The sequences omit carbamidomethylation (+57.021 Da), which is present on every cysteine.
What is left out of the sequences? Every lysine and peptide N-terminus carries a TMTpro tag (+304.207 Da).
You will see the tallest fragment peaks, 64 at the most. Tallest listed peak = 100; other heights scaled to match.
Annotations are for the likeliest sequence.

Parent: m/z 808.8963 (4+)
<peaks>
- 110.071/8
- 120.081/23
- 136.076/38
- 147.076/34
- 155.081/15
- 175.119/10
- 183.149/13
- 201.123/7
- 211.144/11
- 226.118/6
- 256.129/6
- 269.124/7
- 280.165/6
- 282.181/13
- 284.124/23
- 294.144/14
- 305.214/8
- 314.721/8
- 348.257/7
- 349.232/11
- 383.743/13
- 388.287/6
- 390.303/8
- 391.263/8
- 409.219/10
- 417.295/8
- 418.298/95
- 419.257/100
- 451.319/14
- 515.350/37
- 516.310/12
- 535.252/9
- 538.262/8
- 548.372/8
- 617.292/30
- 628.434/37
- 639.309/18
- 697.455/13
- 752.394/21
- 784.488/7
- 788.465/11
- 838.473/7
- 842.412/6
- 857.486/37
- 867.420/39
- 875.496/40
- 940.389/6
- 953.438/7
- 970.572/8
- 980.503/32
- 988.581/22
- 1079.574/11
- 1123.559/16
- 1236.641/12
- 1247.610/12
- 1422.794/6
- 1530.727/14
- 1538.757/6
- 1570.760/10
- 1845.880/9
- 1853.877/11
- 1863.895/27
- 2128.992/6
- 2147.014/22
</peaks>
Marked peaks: 120.081 (imm. F); 147.076 (y1); 155.081 (int PG); 183.149 (int PL-28); 201.123 (int SL); 211.144 (int PL); 226.118 (int PQ); 269.124 (int PGN); 284.124 (int PGE); 294.144 (y2); 305.214 (intact tag); 390.303 (a1); 418.298 (b1); 515.350 (b2); 617.292 (y5); 628.434 (b3); 788.465 (b4); 842.412 (y7-98); 857.486 (b5-18); 875.496 (b5); 940.389 (y7); 970.572 (b6-18); 988.581 (b6); 1538.757 (y13-98); 1863.895 (y17-98); 2147.014 (y20-98)
Leading candidate: LPLCSLPGEPGNGPQTELQRS(+79.97)PPEFQ [0.90]
Elemental formula: C132[13C]7H220N35[15N]2O47PS
Monoisotopic mass: 3231.5596 Da
Intensity explained: 50%
Bonds covered: 10 of 25
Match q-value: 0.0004
From protein: Ataxin 7-like 3B (Atxn7l3b, A0ABK0L834)
Measured neutral mass: 3231.556 Da

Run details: The analysed material came from Rattus norvegicus. The sample: material: hippocampus; time: aged (70 weeks old at start); extract: phosphopeptide enrichment; tmt mix: ethanol gavage and water gavage rats; fraction: 4. The protease here was trypsin. Data acquired on Q Exactive HF.